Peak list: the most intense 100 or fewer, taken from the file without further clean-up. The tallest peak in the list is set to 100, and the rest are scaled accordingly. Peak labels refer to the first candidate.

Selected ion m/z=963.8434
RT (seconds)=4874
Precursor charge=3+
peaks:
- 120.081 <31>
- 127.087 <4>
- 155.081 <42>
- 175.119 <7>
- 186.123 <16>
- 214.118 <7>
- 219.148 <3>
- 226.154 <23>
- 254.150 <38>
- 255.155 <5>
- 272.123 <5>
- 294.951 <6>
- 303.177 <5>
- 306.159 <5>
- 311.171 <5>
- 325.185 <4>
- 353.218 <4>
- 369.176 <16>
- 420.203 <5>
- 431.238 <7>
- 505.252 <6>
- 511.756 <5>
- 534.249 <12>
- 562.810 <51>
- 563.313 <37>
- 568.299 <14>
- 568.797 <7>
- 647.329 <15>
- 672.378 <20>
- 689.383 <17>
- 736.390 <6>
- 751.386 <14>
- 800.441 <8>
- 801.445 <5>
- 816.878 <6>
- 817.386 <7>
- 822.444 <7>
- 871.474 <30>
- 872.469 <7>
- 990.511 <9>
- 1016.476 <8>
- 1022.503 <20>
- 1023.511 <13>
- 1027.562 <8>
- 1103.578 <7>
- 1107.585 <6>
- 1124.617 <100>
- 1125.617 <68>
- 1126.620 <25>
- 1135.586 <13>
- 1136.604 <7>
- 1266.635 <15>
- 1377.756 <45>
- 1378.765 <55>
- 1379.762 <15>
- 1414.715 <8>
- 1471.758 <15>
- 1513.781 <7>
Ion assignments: 175.119 (y1), 303.177 (y3), 431.238 (y4), 672.378 (y7), 800.441 (y8), 871.474 (y9), 1027.562 (y11), 1124.617 (y12), 562.810 (y12(2+)), 1377.756 (y15), 689.383 (y15(2+)), 505.252 (b5), 751.386 (b7), 1022.503 (b10), 511.756 (b10(2+)), 1135.586 (b11), 568.299 (b11(2+)), 1266.635 (b12), 1107.585 (y12-17), 127.087 (internal PG-28), 155.081 (internal PG), 186.123 (internal NV-28), 214.118 (internal NV), 254.150 (internal VPG), 272.123 (internal VGD), 311.171 (internal PNV), 325.185 (internal PGVA), 353.218 (internal VPGV), 120.081 (Imm-F), 255.155 (internal VPG iso1), 563.313 (y12(2+) iso1), 568.797 (b11(2+) iso1), 801.445 (y8 iso1), 872.469 (y9 iso1), 1023.511 (b10 iso1), 1125.617 (y12 iso1), 1126.620 (y12 iso2), 1136.604 (b11 iso1), 1378.765 (y15 iso1), 1379.762 (y15 iso2)
Putative peptide: GHPNVFVVGDLMFVPGVPGVAQGAIQGAR
Match confidence: 99%
Modified residues: none | Theoretical neutral mass: 2888.5120 Da | Precursor error: -1.2 ppm | Matched intensity: 83% | Bond coverage: 14 of 28 | Source protein: Type II NADH:quinone oxidoreductase NdhA (ndhA, P95200) | Protein positions: 314-342 | Protein's organism: Mycobacterium tuberculosis

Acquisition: Taxon: Mycobacterium tuberculosis TBR27. Sample conditions: material: inner membrane domain fraction; medium: Middlebrook 7H9 with OADC. Protease used: trypsin. The instrument was Q Exactive.